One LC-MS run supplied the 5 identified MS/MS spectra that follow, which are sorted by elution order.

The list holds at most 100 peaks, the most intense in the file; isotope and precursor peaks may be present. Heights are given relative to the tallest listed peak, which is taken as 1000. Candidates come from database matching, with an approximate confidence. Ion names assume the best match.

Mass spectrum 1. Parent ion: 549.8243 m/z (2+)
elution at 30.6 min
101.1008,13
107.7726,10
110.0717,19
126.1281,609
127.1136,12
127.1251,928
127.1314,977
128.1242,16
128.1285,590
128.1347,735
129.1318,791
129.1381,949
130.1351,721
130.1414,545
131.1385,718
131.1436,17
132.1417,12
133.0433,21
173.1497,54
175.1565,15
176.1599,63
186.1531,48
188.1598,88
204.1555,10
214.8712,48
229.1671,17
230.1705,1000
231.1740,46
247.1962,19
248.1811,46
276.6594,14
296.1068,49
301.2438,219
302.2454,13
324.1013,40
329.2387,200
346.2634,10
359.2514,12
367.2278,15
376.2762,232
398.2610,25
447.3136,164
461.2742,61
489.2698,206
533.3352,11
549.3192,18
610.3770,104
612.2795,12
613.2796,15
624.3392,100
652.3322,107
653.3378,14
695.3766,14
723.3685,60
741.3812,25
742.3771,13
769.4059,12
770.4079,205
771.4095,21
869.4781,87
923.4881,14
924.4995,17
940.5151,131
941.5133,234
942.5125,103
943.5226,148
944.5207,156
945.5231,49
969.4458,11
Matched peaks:
y1 376.2762
y2 447.3136
b6 652.3322
b7 723.3685
y1-NH3 359.2514
a6 624.3392
a7 695.3766
intact tag 230.1705
tag reporter 126.1281
tag reporter 127.1251
tag reporter 127.1314
tag reporter 128.1242
tag reporter 128.1285
tag reporter 128.1347
tag reporter 129.1318
tag reporter 129.1381
tag reporter 130.1351
tag reporter 130.1414
tag reporter 131.1385
tag reporter 131.1436
tag reporter isotope 132.1417
intact tag isotope 231.1740
b6 isotope 653.3378
Best candidate: [Acetyl]-LPAQEAAK[TMT6plex] [0.90]
Error: +5.2 ppm
Bond coverage: 2 of 7
Measured neutral mass: 1097.634 Da

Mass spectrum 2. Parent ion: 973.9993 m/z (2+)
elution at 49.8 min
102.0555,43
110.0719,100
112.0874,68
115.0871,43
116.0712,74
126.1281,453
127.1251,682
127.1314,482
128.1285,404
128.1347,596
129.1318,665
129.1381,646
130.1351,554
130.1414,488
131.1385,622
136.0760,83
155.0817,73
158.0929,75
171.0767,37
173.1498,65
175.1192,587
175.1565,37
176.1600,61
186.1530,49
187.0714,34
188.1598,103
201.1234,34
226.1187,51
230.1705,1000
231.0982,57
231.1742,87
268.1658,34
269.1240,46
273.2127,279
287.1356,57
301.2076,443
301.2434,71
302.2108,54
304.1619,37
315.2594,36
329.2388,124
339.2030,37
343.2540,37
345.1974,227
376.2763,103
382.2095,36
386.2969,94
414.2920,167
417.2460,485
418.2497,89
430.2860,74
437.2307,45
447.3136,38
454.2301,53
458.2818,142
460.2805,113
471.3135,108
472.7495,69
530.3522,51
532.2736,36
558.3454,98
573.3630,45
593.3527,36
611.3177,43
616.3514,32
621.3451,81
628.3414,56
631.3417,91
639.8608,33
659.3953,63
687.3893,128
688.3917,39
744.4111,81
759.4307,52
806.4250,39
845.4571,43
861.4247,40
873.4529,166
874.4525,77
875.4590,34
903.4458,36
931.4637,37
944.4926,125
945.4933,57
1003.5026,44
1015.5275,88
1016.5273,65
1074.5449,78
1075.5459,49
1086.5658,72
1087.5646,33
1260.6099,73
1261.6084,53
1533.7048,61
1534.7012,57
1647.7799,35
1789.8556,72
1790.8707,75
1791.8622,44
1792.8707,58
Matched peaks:
y1 175.1192
y2 304.1619
y3 417.2460
y4 532.2736
y5 631.3417
y7 861.4247
y9 1003.5026
y10 1074.5449
y12 1260.6099
y15 1533.7048
b1 301.2076
b2 414.2920
b3 471.3135
b4 558.3454
b5 687.3893
b6 744.4111
b7 873.4529
b8 944.4926
b9 1015.5275
b10 1086.5658
y1-NH3 158.0929
y2-NH3 287.1356
a1 273.2127
a2 386.2969
a4 530.3522
a5 659.3953
a7 845.4571
internal EG 187.0714
internal TE 231.0982
imm(E) 102.0555
imm(R-NH3) 112.0874
intact tag 230.1705
tag reporter 126.1281
tag reporter 127.1251
tag reporter 127.1314
tag reporter 128.1285
tag reporter 128.1347
tag reporter 129.1318
tag reporter 129.1381
tag reporter 130.1351
tag reporter 130.1414
tag reporter 131.1385
intact tag isotope 231.1742
b1 isotope 302.2108
y3 isotope 418.2497
b5 isotope 688.3917
b7 isotope 874.4525
b7 2nd isotope 875.4590
b8 isotope 945.4933
b9 isotope 1016.5273
y10 isotope 1075.5459
b10 isotope 1087.5646
y12 isotope 1261.6084
y15 isotope 1534.7012
Best candidate: [TMT6plex]-ALGSEGEAAATEVDLER [0.99]
Error: +2.3 ppm
Bond coverage: 15 of 16
From protein: STE20-like serine/threonine-protein kinase (Slk, O54988)
Protein positions: 663-679
Species: Mus musculus
Measured neutral mass: 1945.984 Da

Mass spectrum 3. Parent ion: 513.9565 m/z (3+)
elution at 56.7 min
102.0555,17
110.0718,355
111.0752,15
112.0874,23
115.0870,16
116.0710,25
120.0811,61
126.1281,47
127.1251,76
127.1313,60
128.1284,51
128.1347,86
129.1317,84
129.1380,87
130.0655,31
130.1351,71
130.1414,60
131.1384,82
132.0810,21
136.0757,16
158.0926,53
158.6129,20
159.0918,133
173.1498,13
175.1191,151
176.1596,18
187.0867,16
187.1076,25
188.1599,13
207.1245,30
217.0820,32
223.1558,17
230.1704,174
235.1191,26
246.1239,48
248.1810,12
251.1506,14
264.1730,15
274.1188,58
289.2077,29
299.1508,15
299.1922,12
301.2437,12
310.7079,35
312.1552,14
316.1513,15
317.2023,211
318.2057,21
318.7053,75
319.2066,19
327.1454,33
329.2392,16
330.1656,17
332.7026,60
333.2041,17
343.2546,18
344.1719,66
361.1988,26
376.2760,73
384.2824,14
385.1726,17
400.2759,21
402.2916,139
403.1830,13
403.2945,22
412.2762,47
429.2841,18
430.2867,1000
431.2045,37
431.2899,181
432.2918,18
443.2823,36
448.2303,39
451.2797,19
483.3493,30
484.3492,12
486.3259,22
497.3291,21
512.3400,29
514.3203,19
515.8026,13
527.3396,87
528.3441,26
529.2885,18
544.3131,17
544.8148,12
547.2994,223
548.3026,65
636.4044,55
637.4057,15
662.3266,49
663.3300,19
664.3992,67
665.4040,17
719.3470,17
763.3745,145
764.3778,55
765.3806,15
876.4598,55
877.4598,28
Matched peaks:
y1 175.1191
y2 361.1988
y3 448.2303
y4 547.2994
y5 662.3266
y6 763.3745
y7 876.4598
b1 317.2023
b2 430.2867
b3 527.3396
b4 664.3992
b4 2+ 332.7026
y1-NH3 158.0926
y2-NH3 344.1719
y3-NH3 431.2045
y4-H2O 529.2885
b2-H2O 412.2762
a1 289.2077
a2 402.2916
a4 636.4044
internal VS 187.1076
internal PH-CO 207.1245
internal TD 217.0820
internal HI-CO 223.1558
internal PH 235.1191
internal SW-CO 246.1239
internal HI 251.1506
internal SW 274.1188
internal ITD-H2O 312.1552
internal TDV 316.1513
internal ITD 330.1656
internal TDVS 403.1830
imm(H) 110.0718
imm(R-NH3) 112.0874
imm(W) 159.0918
intact tag 230.1704
tag reporter 126.1281
tag reporter 127.1251
tag reporter 127.1313
tag reporter 128.1284
tag reporter 128.1347
tag reporter 129.1317
tag reporter 129.1380
tag reporter 130.1351
tag reporter 130.1414
tag reporter 131.1384
imm(H) isotope 111.0752
b1 isotope 318.2057
b4 2+ isotope 333.2041
a2 isotope 403.2945
b2 isotope 431.2899
b2 2nd isotope 432.2918
b3 isotope 528.3441
y4 isotope 548.3026
a4 isotope 637.4057
y5 isotope 663.3300
b4 isotope 665.4040
y6 isotope 764.3778
y6 2nd isotope 765.3806
y7 isotope 877.4598
Best candidate: [TMT6plex]-SLPHITDVSWR [0.99]
Error: +4.4 ppm
Bond coverage: 10 of 10
From protein: COMM domain-containing protein 3 (Commd3, Q63829)
Protein positions: 121-131
Species: Mus musculus
Measured neutral mass: 1538.848 Da

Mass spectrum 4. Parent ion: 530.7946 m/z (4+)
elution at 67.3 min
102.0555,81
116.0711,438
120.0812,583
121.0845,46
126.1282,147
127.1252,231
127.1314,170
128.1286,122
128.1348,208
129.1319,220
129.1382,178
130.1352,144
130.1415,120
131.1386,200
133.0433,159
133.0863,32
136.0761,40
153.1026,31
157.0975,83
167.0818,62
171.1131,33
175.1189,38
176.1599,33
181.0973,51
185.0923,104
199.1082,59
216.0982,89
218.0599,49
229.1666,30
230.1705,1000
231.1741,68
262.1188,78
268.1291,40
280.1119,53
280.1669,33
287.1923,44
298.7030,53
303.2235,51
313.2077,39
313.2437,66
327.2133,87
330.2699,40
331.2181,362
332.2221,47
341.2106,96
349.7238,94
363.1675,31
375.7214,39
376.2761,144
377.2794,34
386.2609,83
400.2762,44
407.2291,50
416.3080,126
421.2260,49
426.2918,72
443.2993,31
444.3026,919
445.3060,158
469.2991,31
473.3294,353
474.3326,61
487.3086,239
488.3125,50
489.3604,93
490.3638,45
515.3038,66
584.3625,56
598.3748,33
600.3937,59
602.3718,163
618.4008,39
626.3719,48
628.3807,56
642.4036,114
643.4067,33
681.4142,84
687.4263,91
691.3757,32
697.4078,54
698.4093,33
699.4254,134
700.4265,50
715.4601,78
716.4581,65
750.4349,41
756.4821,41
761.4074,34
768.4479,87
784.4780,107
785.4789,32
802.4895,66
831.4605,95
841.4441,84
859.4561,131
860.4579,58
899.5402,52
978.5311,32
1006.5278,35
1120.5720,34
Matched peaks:
y1 116.0711
y2 473.3294
y3 602.3718
y4 715.4601
y5 802.4895
y6 899.5402
b1 331.2181
b2 444.3026
b4 642.4036
b5 699.4254
b6 859.4561
b7 1006.5278
b8 1120.5720
y3-H2O 584.3625
y5-H2O 784.4780
b2-H2O 426.2918
b5-H2O 681.4142
b6-H2O 841.4441
a1 303.2235
a2 416.3080
a6 831.4605
a7 978.5311
internal PS-CO 157.0975
internal PS-H2O 167.0818
internal PT-CO 171.1131
internal PT-H2O 181.0973
internal PS 185.0923
internal PT 199.1082
internal NT 216.0982
internal GC[Carbamidomethyl] 218.0599
internal FN 262.1188
internal FNT 363.1675
internal EK[TMT6plex]-H2O 469.2991
internal EK[TMT6plex] 487.3086
internal IEK[TMT6plex] 600.3937
internal SIEK[TMT6plex] 687.4263
imm(E) 102.0555
imm(F) 120.0812
imm(C(cam)) 133.0433
intact tag 230.1705
tag reporter 126.1282
tag reporter 127.1252
tag reporter 127.1314
tag reporter 128.1286
tag reporter 128.1348
tag reporter 129.1319
tag reporter 129.1382
tag reporter 130.1352
tag reporter 130.1415
tag reporter 131.1386
imm(F) isotope 121.0845
intact tag isotope 231.1741
b1 isotope 332.2221
b2 isotope 445.3060
y2 isotope 474.3326
internal EK[TMT6plex] isotope 488.3125
b4 isotope 643.4067
b5 isotope 700.4265
y4 isotope 716.4581
y5-H2O isotope 785.4789
b6 isotope 860.4579
Best candidate: [TMT6plex]-TLPTGC[Carbamidomethyl]FNTPSIEK[TMT6plex]P [0.99]
Error: +4.9 ppm
Bond coverage: 13 of 14
From protein: Laminin subunit gamma-1 (Lamc1, P02468)
Protein positions: 1593-1607
Species: Mus musculus
Measured neutral mass: 2119.149 Da

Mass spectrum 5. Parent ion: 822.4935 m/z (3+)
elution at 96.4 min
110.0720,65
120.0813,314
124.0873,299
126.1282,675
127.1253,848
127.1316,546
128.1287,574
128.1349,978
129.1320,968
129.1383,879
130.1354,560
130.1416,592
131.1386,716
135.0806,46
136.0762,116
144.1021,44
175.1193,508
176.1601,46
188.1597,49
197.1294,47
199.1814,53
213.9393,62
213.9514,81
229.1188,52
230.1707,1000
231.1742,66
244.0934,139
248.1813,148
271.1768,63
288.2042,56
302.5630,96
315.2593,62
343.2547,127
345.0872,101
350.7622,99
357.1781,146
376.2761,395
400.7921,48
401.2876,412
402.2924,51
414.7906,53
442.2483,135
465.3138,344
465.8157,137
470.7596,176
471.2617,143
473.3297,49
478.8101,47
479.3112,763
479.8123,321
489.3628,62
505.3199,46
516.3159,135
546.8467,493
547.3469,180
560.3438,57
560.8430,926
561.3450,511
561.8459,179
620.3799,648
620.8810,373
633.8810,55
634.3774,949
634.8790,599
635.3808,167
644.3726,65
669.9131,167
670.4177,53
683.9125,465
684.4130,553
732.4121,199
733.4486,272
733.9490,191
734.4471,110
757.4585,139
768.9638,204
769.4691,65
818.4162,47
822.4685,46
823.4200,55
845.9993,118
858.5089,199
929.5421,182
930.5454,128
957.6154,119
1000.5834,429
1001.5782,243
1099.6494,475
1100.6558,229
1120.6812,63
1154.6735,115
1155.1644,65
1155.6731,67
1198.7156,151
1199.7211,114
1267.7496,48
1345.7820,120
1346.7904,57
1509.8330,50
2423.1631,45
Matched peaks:
y1 175.1193
y2 288.2042
y3 401.2876
y4 516.3159
y5 644.3726
y6 757.4585
y7 858.5089
y8 929.5421
y9 1000.5834
y10 1099.6494
y11 1198.7156
y12 1345.7820
b1 343.2547
b2 2+ 350.7622
b3 2+ 414.7906
b4 957.6154
b4 2+ 479.3112
b5 1120.6812
b5 2+ 560.8430
b6 1267.7496
b6 2+ 634.3774
b7 2+ 683.9125
b8 2+ 733.4486
b9 2+ 768.9638
y2-NH3 271.1768
b11-H2O 2+ 845.9993
a1 315.2593
internal DI 229.1188
internal QD 244.0934
internal LQD 357.1781
imm(F) 120.0813
imm(Y) 136.0762
intact tag 230.1707
tag reporter 126.1282
tag reporter 127.1253
tag reporter 127.1316
tag reporter 128.1287
tag reporter 128.1349
tag reporter 129.1320
tag reporter 129.1383
tag reporter 130.1354
tag reporter 130.1416
tag reporter 131.1386
intact tag isotope 231.1742
y3 isotope 402.2924
b4 2+ isotope 479.8123
b5 2+ isotope 561.3450
b5 2+ 2nd isotope 561.8459
b6 2+ isotope 634.8790
b6 2+ 2nd isotope 635.3808
b7 2+ isotope 684.4130
b8 2+ isotope 733.9490
b8 2+ 2nd isotope 734.4471
b9 2+ isotope 769.4691
y8 isotope 930.5454
y9 isotope 1001.5782
y10 isotope 1100.6558
y11 isotope 1199.7211
y12 isotope 1346.7904
Best candidate: [TMT6plex]-LK[TMT6plex]QEYFVVAATLQDIIR [0.99]
Error: +5.2 ppm
Bond coverage: 16 of 16
Measured neutral mass: 2464.459 Da

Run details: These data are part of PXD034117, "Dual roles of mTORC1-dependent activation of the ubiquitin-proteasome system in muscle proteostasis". Material from Mus musculus was analysed. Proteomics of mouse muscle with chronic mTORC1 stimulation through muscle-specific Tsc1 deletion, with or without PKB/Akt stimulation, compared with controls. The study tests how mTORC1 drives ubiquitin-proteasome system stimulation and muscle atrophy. Recorded for this sample: material: skeletal muscle. The digest was prepared with trypsin. Spectra were acquired on Q Exactive HF.